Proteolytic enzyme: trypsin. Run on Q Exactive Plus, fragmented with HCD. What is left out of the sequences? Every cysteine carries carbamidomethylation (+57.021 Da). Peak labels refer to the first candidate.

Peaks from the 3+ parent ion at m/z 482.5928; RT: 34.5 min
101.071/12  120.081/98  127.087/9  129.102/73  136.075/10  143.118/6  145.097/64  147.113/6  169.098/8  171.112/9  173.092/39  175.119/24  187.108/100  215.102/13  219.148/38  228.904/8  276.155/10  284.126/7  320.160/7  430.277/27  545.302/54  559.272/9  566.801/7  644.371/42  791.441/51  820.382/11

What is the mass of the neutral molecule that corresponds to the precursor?
A neutral mass of 1444.757 Da follows from (m/z − 1.00728) × 3.

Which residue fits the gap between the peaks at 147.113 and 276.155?
Gap 129.042: glutamate (E), residue mass 129.043.

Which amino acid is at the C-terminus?
Lysine, K.

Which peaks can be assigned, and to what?
187.108: a2
120.081: imm(F)
129.102: y1-H2O
215.102: b2
820.382: y7
276.155: y2
559.272: y5
566.801: y10++
284.126: int(PAD)
147.113: y1

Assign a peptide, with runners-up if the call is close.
{"DVVAIKFNPADEK": "99%"}
Probably mixed in: TAFVDLAAR (2+, m/z 482.27): b2 173.092, y1 175.119, b3 320.160, y4 430.277, y5 545.302, y6 644.371, y7 791.441